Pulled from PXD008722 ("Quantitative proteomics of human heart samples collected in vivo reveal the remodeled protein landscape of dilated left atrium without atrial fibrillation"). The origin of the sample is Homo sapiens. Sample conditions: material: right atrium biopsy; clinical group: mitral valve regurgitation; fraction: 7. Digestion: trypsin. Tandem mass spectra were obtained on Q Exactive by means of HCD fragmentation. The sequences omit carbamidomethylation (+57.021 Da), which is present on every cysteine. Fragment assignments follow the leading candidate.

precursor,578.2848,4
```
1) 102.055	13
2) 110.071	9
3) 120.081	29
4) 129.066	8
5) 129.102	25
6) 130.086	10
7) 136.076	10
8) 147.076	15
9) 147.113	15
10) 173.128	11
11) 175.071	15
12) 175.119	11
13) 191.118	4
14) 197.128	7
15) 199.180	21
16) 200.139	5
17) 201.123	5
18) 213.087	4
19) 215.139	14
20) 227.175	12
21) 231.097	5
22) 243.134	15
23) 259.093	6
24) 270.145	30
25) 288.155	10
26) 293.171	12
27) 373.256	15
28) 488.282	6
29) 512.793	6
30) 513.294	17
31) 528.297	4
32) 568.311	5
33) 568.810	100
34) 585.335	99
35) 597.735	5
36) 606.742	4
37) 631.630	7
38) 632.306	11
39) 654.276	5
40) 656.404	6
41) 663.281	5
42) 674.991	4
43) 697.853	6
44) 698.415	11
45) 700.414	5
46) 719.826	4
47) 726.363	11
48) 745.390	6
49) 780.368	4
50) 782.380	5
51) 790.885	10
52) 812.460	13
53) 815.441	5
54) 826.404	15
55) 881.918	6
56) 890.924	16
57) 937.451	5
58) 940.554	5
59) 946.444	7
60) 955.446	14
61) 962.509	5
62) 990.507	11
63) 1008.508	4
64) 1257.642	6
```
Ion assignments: 175.119: y1 +R | 373.256: y3 +VV | 488.282: y4 +D | 585.335: y5 +P | 293.171: y5^2 | 698.415: y6 +I | 812.460: y7 +N | 940.554: y8 +K | 528.297: y9^2 +D | 1257.642: y11 +SN[Deamidated] | 697.853: y12^2 +H | 726.363: y13^2 +G | 790.885: y14^2 +E | 826.404: y15^2 +A | 890.924: y16^2 +E | 955.446: y17^2 +E | 674.991: y18^3 +L | 175.071: b2 +SS | 288.155: b3 +L | 568.311: y5-17 | 881.918: y16-18^2 | 946.444: y17-18^2 | 270.145: b3-18 | 147.076: a2 | 173.128: internal-SL-28 | 199.180: internal-LL-28 | 201.123: internal-SL | 213.087: internal-PD | 215.139: internal-LE-28 | 227.175: internal-LL | 231.097: internal-EE-28 | 243.134: internal-LE | 259.093: internal-EE | 102.055: imm(E) | 110.071: imm(H)
Proposed sequence: SSLLEEAEGHSN[Deamidated]DKNIPDVVR [very likely]
Molecular formula: C96H156N28O38; Precursor mass error: -1.5 ppm; From protein: A-kinase anchor protein SPHKAP (SPHKAP, Q2M3C7); Species: Homo sapiens; Order taken from the database: S11-N12